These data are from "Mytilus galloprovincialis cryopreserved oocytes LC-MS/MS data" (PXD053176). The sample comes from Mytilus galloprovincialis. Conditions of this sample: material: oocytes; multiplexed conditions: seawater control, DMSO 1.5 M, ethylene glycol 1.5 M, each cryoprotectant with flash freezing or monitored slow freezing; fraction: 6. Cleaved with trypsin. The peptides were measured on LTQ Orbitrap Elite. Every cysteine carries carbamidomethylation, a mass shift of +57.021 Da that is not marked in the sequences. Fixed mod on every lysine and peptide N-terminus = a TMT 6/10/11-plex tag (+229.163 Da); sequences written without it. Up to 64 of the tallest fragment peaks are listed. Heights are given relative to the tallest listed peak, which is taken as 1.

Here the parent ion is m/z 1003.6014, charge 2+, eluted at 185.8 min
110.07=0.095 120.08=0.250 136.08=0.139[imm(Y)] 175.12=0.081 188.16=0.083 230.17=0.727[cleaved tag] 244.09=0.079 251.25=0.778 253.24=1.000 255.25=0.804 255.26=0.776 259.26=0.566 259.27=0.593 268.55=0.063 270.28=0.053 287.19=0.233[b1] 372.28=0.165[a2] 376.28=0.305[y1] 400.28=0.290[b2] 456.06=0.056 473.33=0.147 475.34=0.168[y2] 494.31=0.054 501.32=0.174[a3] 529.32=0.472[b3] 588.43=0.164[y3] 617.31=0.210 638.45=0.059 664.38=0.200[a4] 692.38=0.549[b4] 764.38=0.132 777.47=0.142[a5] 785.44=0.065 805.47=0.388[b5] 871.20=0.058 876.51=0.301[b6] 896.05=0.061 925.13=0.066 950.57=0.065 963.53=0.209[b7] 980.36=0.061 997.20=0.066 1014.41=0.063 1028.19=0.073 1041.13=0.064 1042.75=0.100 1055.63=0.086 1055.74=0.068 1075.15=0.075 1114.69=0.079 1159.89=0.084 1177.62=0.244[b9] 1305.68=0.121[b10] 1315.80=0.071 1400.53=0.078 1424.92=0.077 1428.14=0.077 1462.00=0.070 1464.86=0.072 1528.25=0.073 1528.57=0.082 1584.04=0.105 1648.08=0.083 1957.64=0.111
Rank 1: GLEYLASVDQLLVK
Chance of being right: 0.99
Modified residues: only the fixed ones | Elemental formula: C87[13C]8H158N18[15N]2O26 | Error: +0.9 ppm | Intensity explained: 39% | Neutral mass: 2005.188 Da